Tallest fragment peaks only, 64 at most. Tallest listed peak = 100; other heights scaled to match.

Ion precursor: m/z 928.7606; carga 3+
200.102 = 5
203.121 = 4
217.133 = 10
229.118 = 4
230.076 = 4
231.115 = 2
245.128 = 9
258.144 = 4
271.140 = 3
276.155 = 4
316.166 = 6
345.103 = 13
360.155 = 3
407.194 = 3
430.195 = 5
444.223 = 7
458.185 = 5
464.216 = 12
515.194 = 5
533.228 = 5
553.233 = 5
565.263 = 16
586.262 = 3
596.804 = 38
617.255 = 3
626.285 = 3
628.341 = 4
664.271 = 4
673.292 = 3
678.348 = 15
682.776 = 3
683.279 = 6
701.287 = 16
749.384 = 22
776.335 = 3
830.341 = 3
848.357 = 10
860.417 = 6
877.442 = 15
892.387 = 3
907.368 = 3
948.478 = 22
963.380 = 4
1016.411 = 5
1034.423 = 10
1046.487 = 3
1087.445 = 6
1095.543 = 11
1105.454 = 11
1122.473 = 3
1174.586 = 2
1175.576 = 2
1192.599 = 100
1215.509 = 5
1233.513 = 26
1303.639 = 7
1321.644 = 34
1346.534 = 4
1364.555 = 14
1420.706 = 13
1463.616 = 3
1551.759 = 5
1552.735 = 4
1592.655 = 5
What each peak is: 276.155: y2, 407.194: y3, 464.216: y4, 565.263: y5, 678.348: y6, 749.384: y7, 877.442: y8, 948.478: y9, 1095.543: y10, 1192.599: y11, 596.804: y11^2, 1321.644: y12, 1420.706: y13, 1551.759: y14, 230.076: b3, 345.103: b4, 458.185: b5, 701.287: b7, 848.357: b8, 963.380: b9, 1034.423: b10, 1105.454: b11, 1233.513: b12, 1364.555: b13, 1463.616: b14, 1592.655: b15, 258.144: y2-H2O, 860.417: y8-NH3, 1174.586: y11-H2O, 1175.576: y11-NH3, 1303.639: y12-H2O, 683.279: b7-H2O, 830.341: b8-H2O, 1016.411: b10-H2O, 1087.445: b11-H2O, 1215.509: b12-H2O, 1346.534: b13-H2O, 430.195: a5, 673.292: a7, 200.102: internal AQ, 203.121: internal MV-CO, 217.133: internal PF-CO, 229.118: internal DL, 231.115: internal MV, 245.128: internal PF, 271.140: internal AAQ, 316.166: internal PFA, 360.155: internal MVE, 444.223: internal PFAQ, 628.341: internal PFAQAL
Peptide matches:
1. DGGDLGWFDAAQMVEPFAQALTGMEK, probability 0.99
Chemical formula: C123H182N30O40S2
Monoisotopic mass: 2783.2571 Da
Intensity explained: 92%
Bond coverage: 21 of 25
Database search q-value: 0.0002
Order not fixed by the main ion series: D1-G3, G6-W7, E25-K26

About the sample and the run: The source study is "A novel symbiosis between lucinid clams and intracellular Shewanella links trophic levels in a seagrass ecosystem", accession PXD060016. Conditions of this sample: organism: Loripes orbiculatus with symbionts (Candidatus Thiodiazotropha taylori, Shewanella sp.); material: gill tissue; setting: intertidal seagrass sediment. The protease here was trypsin. Acquired on Q Exactive HF with HCD.